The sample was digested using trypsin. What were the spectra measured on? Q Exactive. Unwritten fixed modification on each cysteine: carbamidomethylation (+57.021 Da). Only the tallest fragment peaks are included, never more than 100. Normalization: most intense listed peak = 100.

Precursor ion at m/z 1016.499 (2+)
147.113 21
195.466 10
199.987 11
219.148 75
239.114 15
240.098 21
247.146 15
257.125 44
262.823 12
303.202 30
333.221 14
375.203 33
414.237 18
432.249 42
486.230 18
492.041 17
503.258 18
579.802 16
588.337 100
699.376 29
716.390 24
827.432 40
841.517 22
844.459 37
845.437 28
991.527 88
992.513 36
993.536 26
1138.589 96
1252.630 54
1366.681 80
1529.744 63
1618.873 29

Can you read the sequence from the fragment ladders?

The precursor at m/z 1016.499, charge 2+, has a neutral mass of 2030.983 Da.

y ions: C-terminus first, starting mass water plus a proton (19.018):
y1 147.113: +128.095 = K
y? 303.202: +156.089 = tentatively R, or G + V, order unknown
y? 432.249: +129.047 = E
y? 588.337: +156.088 = tentatively R, or G + V, order unknown
y? 716.390: +128.053 = Q
y? 844.459: +128.069 = Q
y? 991.527: +147.068 = F
y? 1138.589: +147.062 = F
y? 1252.630: +114.041 = N
y? 1366.681: +114.051 = N
y? 1529.744: +163.063 = Y
The whole peptide (MH+) lies 502.25 above the last y ion, matching an unassigned stretch

b series (read from the N-terminus; start 1.007, a proton):
b2 247.146: +246.139 = tentatively F + V, order unknown
b3 375.203: +128.057 = Q
b4 503.258: +128.055 = Q

So far the sequence reads <246.139>QQYNNFFQQ<156.088>E<156.089>K, with masses in place of the unread parts.

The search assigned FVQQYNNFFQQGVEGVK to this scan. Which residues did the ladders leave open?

FV accounts for the 246.139 gap (calc. 246.137).
GV accounts for the 156.088 gap (calc. 156.090).
GV accounts for the 156.089 gap (calc. 156.090).
Calculated mass 2030.985 Da; observed 2030.983 Da.

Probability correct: 0.99
Annotated peaks: 588.337: y6, 1138.589: y10, 991.527: y9, 1366.681: y12, 219.148: a2, 1529.744: y13, 1252.630: y11, 257.125: QQ internal, 432.249: y4, 827.432: y8-NH3, 844.459: y8, 375.203: b3, 303.202: y3, 699.376: y7-NH3, 716.390: y7, 147.113: y1, 486.230: b4-NH3, 414.237: y4-H2O, 503.258: b4, 247.146: b2